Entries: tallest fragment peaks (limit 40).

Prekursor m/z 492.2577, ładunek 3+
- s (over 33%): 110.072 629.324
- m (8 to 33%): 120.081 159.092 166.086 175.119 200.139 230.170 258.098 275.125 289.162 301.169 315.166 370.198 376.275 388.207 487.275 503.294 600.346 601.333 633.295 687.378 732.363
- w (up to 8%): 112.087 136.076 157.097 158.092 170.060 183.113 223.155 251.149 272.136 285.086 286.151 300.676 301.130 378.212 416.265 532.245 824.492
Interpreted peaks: y1 175.119; y3 416.265; y4 503.294; y5 600.346; y5++ 300.676; y6 687.378; b2 275.125; b3 388.207; b4 487.275; y1-NH3 158.092; y2-NH3 286.151; b3-H2O 370.198; internal-HI-CO 223.155; internal-HI 251.149; H immonium 110.072; R-NH3 immonium 112.087; W immonium 159.092
Candidates:
1. HHIVWDSPSLQR (very high)
PTMs: none
Share of listed intensity explained: 51%
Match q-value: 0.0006
Measured neutral mass: 1473.751 Da
Order not fixed by the main ion series: W5-D6, L10-Q11

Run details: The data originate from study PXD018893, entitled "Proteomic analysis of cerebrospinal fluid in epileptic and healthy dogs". The analysed material came from Canis lupus familiaris. Experimental condition: material: cerebrospinal fluid. The digest was prepared with trypsin. Spectra were acquired on Q Exactive Plus.